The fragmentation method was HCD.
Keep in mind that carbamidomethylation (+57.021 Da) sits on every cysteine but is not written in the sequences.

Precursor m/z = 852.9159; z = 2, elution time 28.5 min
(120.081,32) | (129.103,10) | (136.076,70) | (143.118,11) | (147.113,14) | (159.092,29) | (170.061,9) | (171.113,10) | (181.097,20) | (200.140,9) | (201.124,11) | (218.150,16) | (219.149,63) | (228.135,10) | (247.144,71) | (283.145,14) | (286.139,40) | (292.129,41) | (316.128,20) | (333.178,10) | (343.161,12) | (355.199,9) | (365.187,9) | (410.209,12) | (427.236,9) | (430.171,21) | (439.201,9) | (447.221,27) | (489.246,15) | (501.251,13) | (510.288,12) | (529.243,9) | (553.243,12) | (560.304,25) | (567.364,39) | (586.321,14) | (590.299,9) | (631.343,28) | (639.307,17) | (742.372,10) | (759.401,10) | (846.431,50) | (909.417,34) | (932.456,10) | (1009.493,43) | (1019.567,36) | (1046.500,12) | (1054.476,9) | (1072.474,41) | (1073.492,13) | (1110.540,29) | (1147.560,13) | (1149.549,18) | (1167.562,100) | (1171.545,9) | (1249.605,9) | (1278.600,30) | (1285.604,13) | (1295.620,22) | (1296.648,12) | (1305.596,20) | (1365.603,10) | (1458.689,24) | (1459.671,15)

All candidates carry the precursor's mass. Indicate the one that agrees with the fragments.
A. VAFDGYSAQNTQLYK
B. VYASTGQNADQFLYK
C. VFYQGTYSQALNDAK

Option C.

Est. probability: 99%
Annotated peaks: {"y1": 147.113, "y2": 218.150, "y3": 333.178, "y4": 447.221, "y5": 560.304, "y6": 631.343, "y7": 759.401, "y8": 846.431, "y9": 1009.493, "y10": 1110.540, "y11": 1167.562, "y12": 1295.620, "y13": 1458.689, "b2": 247.144, "b3": 410.209, "y1-H2O": 129.103, "y2-H2O": 200.140, "y2-NH3": 201.124, "y7-NH3": 742.372, "y11-H2O": 1149.549, "y12-NH3": 1278.600, "y12-H2O++": 639.307, "a2": 219.149, "int(LN)": 228.135, "int(YQ)": 292.129, "int(LND)": 343.161, "int(FYQ)": 439.201, "immonium F": 120.081, "immonium Y": 136.076}